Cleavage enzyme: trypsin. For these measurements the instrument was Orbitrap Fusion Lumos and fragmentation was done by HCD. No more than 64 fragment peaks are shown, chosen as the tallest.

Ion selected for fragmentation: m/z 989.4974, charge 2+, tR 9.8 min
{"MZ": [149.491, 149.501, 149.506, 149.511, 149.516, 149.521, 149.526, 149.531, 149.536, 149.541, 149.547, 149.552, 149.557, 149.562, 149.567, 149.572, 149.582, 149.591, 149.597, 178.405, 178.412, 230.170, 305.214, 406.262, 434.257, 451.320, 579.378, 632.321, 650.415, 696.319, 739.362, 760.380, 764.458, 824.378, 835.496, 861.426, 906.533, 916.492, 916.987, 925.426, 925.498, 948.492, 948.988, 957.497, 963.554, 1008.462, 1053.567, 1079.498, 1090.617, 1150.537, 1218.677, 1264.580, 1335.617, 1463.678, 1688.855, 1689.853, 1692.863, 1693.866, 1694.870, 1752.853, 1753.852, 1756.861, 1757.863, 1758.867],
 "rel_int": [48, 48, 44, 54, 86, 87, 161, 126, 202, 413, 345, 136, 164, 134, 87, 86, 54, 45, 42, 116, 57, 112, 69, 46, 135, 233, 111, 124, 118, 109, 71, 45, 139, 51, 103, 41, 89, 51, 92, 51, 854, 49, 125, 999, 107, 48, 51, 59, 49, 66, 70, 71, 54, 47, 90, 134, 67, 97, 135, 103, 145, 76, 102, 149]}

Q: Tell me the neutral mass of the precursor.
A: Result 1976.980 Da; calc: (m/z − 1.00728) × 2.

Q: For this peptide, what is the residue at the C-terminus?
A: K, lysine.

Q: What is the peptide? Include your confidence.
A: [TMTpro]-EM[Oxidation]DQTM[Oxidation]AANAQK[TMTpro]
Conf.: 99%
Competing matches: none in contention

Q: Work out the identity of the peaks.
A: tag ion = 305.214, a1 = 406.262, b1 = 434.257, y1 = 451.320, y2 = 579.378, b3-CH4SO = 632.321, y3 = 650.415, b3 = 696.319, b4-CH4SO = 760.380, y4 = 764.458, b4 = 824.378, y5 = 835.496, b5-CH4SO = 861.426, y6 = 906.533, b5 = 925.426, prec-CH4SO++ = 957.497, b6-CH4SO = 1008.462, y7 = 1053.567, b7-CH4SO = 1079.498, y8-CH4SO = 1090.617, b8-CH4SO = 1150.537, y9-CH4SO = 1218.677, b9-CH4SO = 1264.580, b10-CH4SO = 1335.617, b11-CH4SO = 1463.678

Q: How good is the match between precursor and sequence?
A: The error is +0.5 ppm, given a calculated m/z of 989.4969.

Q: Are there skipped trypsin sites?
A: No, none.